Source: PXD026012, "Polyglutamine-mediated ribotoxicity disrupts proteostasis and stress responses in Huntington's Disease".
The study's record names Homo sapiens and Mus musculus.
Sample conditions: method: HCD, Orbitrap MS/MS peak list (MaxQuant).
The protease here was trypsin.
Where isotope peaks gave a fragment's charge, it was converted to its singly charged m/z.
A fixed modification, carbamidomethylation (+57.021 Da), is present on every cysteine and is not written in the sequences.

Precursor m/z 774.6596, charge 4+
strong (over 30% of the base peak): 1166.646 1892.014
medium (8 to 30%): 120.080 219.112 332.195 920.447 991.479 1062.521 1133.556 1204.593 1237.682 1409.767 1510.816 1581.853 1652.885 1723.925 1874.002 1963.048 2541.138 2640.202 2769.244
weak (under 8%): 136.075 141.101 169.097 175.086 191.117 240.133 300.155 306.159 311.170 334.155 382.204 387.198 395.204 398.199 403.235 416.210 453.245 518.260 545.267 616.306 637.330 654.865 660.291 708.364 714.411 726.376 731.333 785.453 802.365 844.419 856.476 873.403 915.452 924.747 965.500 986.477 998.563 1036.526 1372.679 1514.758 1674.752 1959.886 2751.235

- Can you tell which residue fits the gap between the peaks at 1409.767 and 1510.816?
  Observed 101.049, residue mass 101.048, matched to threonine (T).

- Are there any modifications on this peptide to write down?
  Nope.

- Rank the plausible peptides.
  AFLADPSAFAAAAPAAAATTAAPAAAAAPAKAEAK, 99%

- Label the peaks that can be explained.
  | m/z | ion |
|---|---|
| 1892.014 | y22 |
| 1166.646 | y13 |
| 991.479 | b10 |
| 1963.048 | y23 |
| 1237.682 | y14 |
| 219.112 | b2 |
| 1062.521 | b11 |
| 1510.816 | y17 |
| 1133.556 | b12 |
| 1581.853 | y18 |
| 1204.593 | b13 |
| 1874.002 | y22-H2O |
| 1723.925 | y20 |
| 120.080 | imm F |
| 1409.767 | y16 |
| 332.195 | b3 |
| 1652.885 | y19 |
| 920.447 | b9 |
| 191.117 | a2 |
| 240.133 | int. AAP |
| 714.411 | y7 |
| 382.204 | int. PAAAA |
| 311.170 | int. AAAP |
| 169.097 | int. AP |
| 1372.679 | b15 |
| 654.865 | y15++ |
| 518.260 | b5 |
| 403.235 | b4 |
| 856.476 | y9 |
| 300.155 | int. LAD |
| 141.101 | int. AP-CO |
| 785.453 | y8 |
| 453.245 | int. PAAAAA |
| 545.267 | int. PSAFAA |
| 1514.758 | b17 |
| 998.563 | y11 |

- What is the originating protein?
  Large ribosomal subunit protein uL10 (Rplp0, P14869, Mus musculus), residues 267 to 301.

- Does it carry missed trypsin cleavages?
  The number of missed sites is 1: after K31.

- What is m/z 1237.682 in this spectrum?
  The ion y14 accounts for m/z 1237.682: the last 14 residues (APAAAAAPAKAEAK), charge 1+.